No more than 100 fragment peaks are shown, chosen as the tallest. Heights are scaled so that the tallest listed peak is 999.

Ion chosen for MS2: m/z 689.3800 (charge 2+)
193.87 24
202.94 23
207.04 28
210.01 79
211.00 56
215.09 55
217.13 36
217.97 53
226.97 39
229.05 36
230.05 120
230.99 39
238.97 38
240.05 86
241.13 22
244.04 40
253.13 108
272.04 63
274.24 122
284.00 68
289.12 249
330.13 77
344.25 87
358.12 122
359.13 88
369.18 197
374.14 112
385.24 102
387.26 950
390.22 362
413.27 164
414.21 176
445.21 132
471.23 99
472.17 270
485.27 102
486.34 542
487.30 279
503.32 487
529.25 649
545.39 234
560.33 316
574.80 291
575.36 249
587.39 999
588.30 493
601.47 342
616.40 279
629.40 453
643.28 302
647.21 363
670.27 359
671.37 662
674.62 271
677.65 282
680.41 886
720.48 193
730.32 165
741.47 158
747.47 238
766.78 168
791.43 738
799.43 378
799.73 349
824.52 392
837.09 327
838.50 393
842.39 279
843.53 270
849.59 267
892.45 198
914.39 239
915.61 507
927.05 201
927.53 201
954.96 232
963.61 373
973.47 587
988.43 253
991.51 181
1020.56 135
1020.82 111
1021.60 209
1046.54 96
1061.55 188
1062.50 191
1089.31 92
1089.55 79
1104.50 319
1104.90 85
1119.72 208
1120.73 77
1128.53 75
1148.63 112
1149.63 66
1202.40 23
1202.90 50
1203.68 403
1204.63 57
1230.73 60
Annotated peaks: y_2 (274.24), y_3 (387.26), y_4 (486.34), y_5 (587.39), y_7 (849.59), y_9 (963.61), y_10 (1020.56), y_11 (1119.72), y_11^2+ (560.33), b_3 (358.12), b_5 (472.17), b_6 (529.25), b_8 (791.43), b_9 (892.45), b_10 (991.51), b_11 (1104.50), b_12 (1203.68), y_3-H2O (369.18), b_10-H2O (973.47), a_3 (330.13), parent-H2O^2+ (680.41), y_5 isotope (588.30), y_11 isotope (1120.73), b_12 isotope (1204.63)
Putative IDs:
- [Gln->pyro-Glu]-QFVGGGYVTVLVR 99%
Modifications: cyclisation to pyroglutamate on the N-terminus
Precursor mass error: +0.2 ppm
Bond coverage: 10 of 12

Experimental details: Peptides were generated by digestion with trypsin. The instrument in this experiment was LTQ Orbitrap Elite. Fragment masses are of low resolution, good to about 0.5 m/z.